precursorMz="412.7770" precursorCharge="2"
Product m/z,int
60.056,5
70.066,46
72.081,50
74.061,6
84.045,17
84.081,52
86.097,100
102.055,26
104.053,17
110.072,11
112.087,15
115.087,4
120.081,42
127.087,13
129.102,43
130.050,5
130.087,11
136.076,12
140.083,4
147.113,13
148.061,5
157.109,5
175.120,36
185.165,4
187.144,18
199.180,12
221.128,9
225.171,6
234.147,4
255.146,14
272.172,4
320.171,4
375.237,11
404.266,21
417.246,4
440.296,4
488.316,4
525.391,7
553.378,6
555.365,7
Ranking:
1. RIAVIPR, 90%
Modified residues: none | Chemical formula: C37H69N13O8 | Share of listed intensity explained: 45% | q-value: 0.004 | Protein match: Secreted protein (DPMN_039099, A0A9D4RNV3) | Protein positions: 78-84 | Precursor neutral mass: 823.539 Da
Interpreted peaks:
| m/z | ion |
|---|---|
| 70.07 | P immonium |
| 72.08 | V immonium |
| 86.10 | L/I immonium |
| 112.09 | R-NH3 immonium |
| 157.11 | y1-H2O |
| 175.12 | y1 |
| 255.15 | y2-NH3 |
| 272.17 | y2 |
| 404.27 | parent-NH3 2+ |
| 440.30 | b4 |
| 553.38 | b5 |
| 555.37 | y5 |

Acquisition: Species of origin: Dreissena polymorpha. Hemolymph centrifuged into hemocytes (Tri-reagent extraction) and plasma (acetone precipitation); short SDS-PAGE migration, single band, trypsin digestion; nanoLC C18 90 min gradient, Q Exactive HF data-dependent Top20, spectral counting. The digest was prepared with trypsin. The mass spectrometer was Q Exactive HF.